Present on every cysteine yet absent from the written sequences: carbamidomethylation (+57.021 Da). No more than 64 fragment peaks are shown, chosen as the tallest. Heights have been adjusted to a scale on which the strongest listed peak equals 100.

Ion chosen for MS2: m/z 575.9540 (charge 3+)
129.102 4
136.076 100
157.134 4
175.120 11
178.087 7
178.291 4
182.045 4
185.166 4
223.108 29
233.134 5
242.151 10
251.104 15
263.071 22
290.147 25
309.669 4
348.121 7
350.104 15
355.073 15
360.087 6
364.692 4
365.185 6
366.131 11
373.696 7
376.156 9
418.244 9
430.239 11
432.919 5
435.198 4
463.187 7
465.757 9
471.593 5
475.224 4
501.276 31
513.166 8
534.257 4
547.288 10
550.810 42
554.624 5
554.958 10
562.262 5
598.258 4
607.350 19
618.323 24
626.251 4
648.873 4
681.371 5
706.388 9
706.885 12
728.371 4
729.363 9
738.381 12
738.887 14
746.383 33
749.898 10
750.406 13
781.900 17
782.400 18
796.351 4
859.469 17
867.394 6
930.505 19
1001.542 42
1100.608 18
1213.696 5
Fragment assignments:
175.120 y1
290.147 y2
418.244 y3
547.288 y4
618.323 y5
309.669 y5 2+
746.383 y6
373.696 y6 2+
859.469 y7
430.239 y7 2+
930.505 y8
465.757 y8 2+
1001.542 y9
501.276 y9 2+
1100.608 y10
550.810 y10 2+
1213.696 y11
607.350 y11 2+
738.381 y13 2+
781.900 y14 2+
251.104 b2
366.131 b3
513.166 b4
626.251 b5
796.351 b7
867.394 b8
728.371 y6-H2O
729.363 y6-NH3
364.692 y6-H2O 2+
365.185 y6-NH3 2+
706.388 y13-CH4SO 2+
749.898 y14-CH4SO 2+
348.121 b3-H2O
223.108 a2
598.258 a5
554.624 precursor-CH4SO 3+
242.151 internal IQ
263.071 internal DM(ox)
350.104 internal SDM(ox)
376.156 internal DM(ox)I
463.187 internal SDM(ox)I
475.224 internal DM(ox)IV
136.076 Y immonium
554.958 precursor-CH4SO 3+ M+1
706.885 y13-CH4SO 2+ M+1
738.887 y13 2+ M+1
750.406 y14-CH4SO 2+ M+1
782.400 y14 2+ M+1
Top candidate: YSDM(ox)IVAAIQAEKN(deam)R
Posterior probability: 99%
Formula: C73H120N20O26S | Theoretical neutral mass: 1724.8403 Da | Precursor mass error: -0.1 ppm | Matched intensity: 90% | Protein match: Histone H1.0 (H1-0, P07305) | Protein positions: 28-42 | Organism: Homo sapiens | Measured neutral mass: 1724.840 Da | Stretches of unproven order: none

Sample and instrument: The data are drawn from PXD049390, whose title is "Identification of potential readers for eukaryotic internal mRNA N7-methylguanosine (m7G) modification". The sample is from Homo sapiens. Sample details: strain: HepG2; material: cell lysate; extract: biotinylated RNA probe streptavidin pull-down; fraction: gel band 07. The digesting enzyme was trypsin. MS used: Orbitrap Fusion Lumos.